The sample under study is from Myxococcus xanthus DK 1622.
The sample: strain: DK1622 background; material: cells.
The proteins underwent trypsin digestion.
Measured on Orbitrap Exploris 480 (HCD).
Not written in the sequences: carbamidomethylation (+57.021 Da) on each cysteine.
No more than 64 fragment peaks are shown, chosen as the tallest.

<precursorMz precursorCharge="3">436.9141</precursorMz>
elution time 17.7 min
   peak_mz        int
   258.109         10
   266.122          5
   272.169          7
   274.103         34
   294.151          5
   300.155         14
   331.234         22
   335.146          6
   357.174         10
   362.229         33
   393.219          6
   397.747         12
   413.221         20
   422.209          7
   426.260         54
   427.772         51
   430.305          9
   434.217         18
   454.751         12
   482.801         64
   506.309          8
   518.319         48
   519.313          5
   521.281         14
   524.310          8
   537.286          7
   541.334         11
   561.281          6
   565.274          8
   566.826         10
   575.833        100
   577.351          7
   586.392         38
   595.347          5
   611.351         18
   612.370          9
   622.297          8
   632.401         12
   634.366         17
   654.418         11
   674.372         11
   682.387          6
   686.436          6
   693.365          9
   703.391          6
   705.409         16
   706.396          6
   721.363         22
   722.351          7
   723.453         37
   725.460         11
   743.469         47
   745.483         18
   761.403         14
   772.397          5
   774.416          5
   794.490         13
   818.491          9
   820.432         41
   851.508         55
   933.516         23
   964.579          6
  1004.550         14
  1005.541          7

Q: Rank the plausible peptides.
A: SADALGAHGVVIAK
Match probability: 0.99

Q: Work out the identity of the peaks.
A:
258.109: int(ADA)
266.122: int(GAH)
274.103: b3
300.155: int(DAL)
331.234: y3
357.174: int(DALG)
362.229: y7++
397.747: y8++
426.260: y9++
430.305: y4
482.801: y10++
518.319: y11++
537.286: b12-H2O++
566.826: y12-H2O++
575.833: y12++
586.392: y6
611.351: y13++
723.453: y7
794.490: y8
851.508: y9

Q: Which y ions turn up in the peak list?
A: y3, y4, y6, y7, y8, y9, y10, y11, y12 and y13.

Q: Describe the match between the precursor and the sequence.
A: Theoretical m/z 436.9139; mass error +0.6 ppm.

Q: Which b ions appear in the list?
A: b3.